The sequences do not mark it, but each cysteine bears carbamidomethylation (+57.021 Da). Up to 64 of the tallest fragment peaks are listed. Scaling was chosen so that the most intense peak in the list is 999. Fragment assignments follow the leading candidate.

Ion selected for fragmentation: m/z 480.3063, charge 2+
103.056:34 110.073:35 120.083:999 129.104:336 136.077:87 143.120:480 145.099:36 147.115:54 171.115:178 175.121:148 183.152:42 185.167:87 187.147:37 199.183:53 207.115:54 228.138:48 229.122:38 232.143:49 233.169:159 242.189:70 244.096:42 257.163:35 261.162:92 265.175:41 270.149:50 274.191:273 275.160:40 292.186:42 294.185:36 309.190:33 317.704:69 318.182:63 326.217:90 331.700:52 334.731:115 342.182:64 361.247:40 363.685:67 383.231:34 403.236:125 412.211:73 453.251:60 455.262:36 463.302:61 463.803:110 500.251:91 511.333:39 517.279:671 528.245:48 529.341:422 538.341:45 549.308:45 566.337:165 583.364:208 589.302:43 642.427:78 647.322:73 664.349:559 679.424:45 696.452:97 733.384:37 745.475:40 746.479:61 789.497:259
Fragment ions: F immonium = 120.08 | y1-H2O = 129.10 | a2 = 143.12 | y1 = 147.12 | b2 = 171.12 | y2-H2O = 242.19 | y5^2 = 265.18 | internal-PAT = 270.15 | b3 = 318.18 | y3 = 361.25 | internal-LPAT = 383.23 | y5-H2O = 511.33 | y5 = 529.34 | y6 = 642.43 | y7 = 789.50
What it could be:
1. AVFLPATLK [98%]
Formula: C47H78N10O11 | Theoretical neutral mass: 958.5852 Da | Precursor mass error: +13.4 ppm | Share of listed intensity explained: 40% | Bonds covered: 5 of 8 | Protein match: Gfo/Idh/MocA family oxidoreductase (RAK27_01605, A0AAW9JUM3) | Precursor neutral mass: 958.598 Da | Residues whose order the peaks leave open: A1-V2, P5-A6, T7-L8

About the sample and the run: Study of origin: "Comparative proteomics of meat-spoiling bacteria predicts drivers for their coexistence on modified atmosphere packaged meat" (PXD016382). Sample conditions: material: bacterial cells; medium: meat simulation medium; time: exponential growth phase. The proteins had been digested by trypsin. Spectra were recorded on Q Exactive HF-X using HCD fragmentation.